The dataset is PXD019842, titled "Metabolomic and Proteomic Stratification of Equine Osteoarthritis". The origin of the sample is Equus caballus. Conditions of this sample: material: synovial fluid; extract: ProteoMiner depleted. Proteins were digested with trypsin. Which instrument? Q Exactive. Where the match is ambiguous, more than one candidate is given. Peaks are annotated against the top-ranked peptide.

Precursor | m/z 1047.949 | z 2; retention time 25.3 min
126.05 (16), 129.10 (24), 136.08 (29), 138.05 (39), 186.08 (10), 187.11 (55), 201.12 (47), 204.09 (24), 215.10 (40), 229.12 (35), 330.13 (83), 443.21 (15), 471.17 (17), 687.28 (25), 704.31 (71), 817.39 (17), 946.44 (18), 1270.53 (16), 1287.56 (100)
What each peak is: 704.31 (y6), 817.39 (y7), 946.44 (y8), 1287.56 (y11), 215.10 (b2), 330.13 (b3), 443.21 (b4), 687.28 (y6-NH3), 1270.53 (y11-NH3), 187.11 (a2), 201.12 (DI-CO internal), 229.12 (DI internal), 471.17 (PDEE internal), 136.08 (imm Y)
Possible sequences: {"DVDIDSYPDEELPC[Carbamidomethyl]SARN": 0.90}
Chemical formula: C86H131N23O36S | Theoretical neutral mass: 2093.8848 Da | Observed mass: 2093.883 Da | Specificity: one end was not made by the enzyme | Residues the ladder does not order: D1-V2, D5-Y7, P8-E10, P13-N18